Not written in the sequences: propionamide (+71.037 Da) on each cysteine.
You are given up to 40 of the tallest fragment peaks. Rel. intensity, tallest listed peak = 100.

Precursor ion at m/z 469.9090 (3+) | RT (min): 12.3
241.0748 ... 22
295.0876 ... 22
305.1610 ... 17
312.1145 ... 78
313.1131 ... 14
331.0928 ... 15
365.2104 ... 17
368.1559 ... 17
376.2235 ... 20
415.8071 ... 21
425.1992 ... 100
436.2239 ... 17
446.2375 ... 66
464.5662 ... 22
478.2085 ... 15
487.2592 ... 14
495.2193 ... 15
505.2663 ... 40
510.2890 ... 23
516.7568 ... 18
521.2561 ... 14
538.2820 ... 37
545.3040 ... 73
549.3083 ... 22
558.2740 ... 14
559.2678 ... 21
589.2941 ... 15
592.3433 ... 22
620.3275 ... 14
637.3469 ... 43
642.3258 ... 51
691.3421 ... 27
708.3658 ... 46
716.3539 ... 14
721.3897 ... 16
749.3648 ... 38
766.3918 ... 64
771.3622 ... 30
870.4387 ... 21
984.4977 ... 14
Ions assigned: 376.22 [y3], 505.27 [y4], 642.33 [y5], 771.36 [y6], 870.44 [y7], 312.11 [b2], 425.20 [b3], 538.28 [b4], 637.35 [b5], 766.39 [b6], 516.76 [b8++], 487.26 [y4-H2O], 558.27 [b9-H2O++], 510.29 [a4], 368.16 [internal HET], 495.22 [internal VEHE]
Likeliest peptide: CHLLVEHETQK (99%)
Modified residues: only the fixed ones | Formula: C60H98N18O19S | Mass error: +5.3 ppm | Explained intensity: 50% | Cleavages seen: 7 of 10 | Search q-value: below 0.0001

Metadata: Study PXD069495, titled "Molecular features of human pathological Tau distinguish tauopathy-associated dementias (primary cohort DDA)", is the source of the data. This one is from Homo sapiens. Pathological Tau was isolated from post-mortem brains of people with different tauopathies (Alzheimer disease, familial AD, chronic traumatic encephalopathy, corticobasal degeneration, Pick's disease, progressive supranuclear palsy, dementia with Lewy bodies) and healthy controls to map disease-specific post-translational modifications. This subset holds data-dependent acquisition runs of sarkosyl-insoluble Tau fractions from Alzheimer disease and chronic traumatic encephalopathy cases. The sample: material: cerebral cortex; clinical group: chronic traumatic encephalopathy; extract: sarkosyl-insoluble fraction. The digest was prepared with trypsin. Source instrument: timsTOF Pro.